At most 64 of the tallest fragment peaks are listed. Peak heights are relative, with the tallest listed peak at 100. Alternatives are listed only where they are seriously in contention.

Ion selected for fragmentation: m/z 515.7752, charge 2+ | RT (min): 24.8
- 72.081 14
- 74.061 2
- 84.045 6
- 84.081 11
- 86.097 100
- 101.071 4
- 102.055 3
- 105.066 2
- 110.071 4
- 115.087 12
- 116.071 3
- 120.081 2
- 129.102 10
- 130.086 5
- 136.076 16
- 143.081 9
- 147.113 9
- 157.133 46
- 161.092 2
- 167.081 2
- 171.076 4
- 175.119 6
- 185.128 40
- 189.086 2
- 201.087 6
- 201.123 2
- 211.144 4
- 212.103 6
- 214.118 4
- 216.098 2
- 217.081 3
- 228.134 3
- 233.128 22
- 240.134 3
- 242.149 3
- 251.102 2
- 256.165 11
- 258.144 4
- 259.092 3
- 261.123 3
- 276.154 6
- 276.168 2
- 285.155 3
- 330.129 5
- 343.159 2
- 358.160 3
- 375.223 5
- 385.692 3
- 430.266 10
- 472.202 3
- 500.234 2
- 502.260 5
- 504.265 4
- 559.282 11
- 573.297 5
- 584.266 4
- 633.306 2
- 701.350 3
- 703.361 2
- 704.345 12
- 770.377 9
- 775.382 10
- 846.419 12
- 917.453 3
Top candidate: LAAAAEEVEK 99%
PTMs: none
Elemental formula: C44H75N11O17
Monoisotopic mass: 1029.5342 Da
Share of listed intensity explained: 69%
Bond coverage: 9 of 9
Protein match: S100 calcium binding protein U (s100u, A0A671UU33)
Residues: 226-235
Species: Sparus aurata
Neutral mass: 1029.536 Da
Residues the ladder does not order: none
Peaks accounted for:
imm V	72.08
imm E-H2O	84.05
imm K-NH3	84.08
imm L/I	86.10
imm E	102.06
internal AA-CO	115.09
y1-H2O	129.10
y1-NH3	130.09
internal AA	143.08
y1	147.11
a2	157.13
b2	185.13
internal AE	201.09
internal AAA	214.12
b3	256.17
y2-H2O	258.14
internal EE	259.09
y2	276.15
internal AAAA	285.16
internal AEE	330.13
internal AAAE	343.16
internal EEV	358.16
y3	375.22
y4	504.27
y5	633.31
y6	704.35
y7	775.38
y8	846.42
y9	917.45

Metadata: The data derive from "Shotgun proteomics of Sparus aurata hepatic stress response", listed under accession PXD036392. The sample was prepared from Sparus aurata. Experimental condition: material: liver; trial: hypoxia; time: 48 h. Digestion was done with trypsin. Tandem mass spectra were obtained on Q Exactive.